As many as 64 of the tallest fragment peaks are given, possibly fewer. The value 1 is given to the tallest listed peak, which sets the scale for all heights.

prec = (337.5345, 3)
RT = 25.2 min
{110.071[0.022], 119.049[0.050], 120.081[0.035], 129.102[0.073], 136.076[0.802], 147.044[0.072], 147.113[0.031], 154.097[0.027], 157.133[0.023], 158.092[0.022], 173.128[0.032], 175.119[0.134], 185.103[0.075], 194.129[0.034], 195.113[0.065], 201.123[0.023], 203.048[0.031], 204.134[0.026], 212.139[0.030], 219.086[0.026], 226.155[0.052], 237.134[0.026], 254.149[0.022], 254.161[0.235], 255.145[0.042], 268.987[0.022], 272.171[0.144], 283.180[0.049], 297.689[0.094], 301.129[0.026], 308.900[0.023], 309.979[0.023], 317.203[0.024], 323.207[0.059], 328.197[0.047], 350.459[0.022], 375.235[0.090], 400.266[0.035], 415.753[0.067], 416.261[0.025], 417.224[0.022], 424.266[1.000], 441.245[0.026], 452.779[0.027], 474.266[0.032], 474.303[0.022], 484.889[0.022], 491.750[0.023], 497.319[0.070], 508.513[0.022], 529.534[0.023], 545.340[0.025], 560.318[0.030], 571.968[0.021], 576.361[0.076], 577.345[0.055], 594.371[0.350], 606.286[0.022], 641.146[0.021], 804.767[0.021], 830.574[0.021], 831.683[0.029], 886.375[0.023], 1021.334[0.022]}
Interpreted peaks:
m/z 175.119: y1 +R
m/z 272.171: y2 +P
m/z 400.266: y3 +K
m/z 497.319: y4 +P
m/z 594.371: y5 +P
m/z 297.689: y5^2
m/z 424.266: y7^2 +PR
m/z 283.180: y7^3
m/z 417.224: b3 +YPR
m/z 158.092: y1-17
m/z 254.161: y2-18
m/z 255.145: y2-17
m/z 577.345: y5-17
m/z 415.753: y7-17^2
m/z 195.113: int PP
m/z 226.155: int PK
m/z 323.207: int PPK
m/z 576.361: int PRPPK
m/z 136.076: immonium Y
Interpretation: YPRPPKPR
Probability: 99%
Modifications: none
Molecular formula: C47H75N15O10
Matched intensity: 71%
Backbone bonds with an ion: 6 of 7
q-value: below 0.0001
From protein: 1,4-alpha-glucan branching enzyme (CHLRE_10g444700v5, A0A2K3DAR1)
Stretches of unproven order: P2-R3

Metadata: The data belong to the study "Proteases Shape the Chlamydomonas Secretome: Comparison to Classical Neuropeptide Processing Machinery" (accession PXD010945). Biological source: Chlamydomonas reinhardtii. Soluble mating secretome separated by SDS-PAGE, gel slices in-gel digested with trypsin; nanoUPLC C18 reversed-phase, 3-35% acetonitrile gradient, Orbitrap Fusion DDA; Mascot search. Peptides were produced with trypsin as the protease. Spectra from Orbitrap Fusion.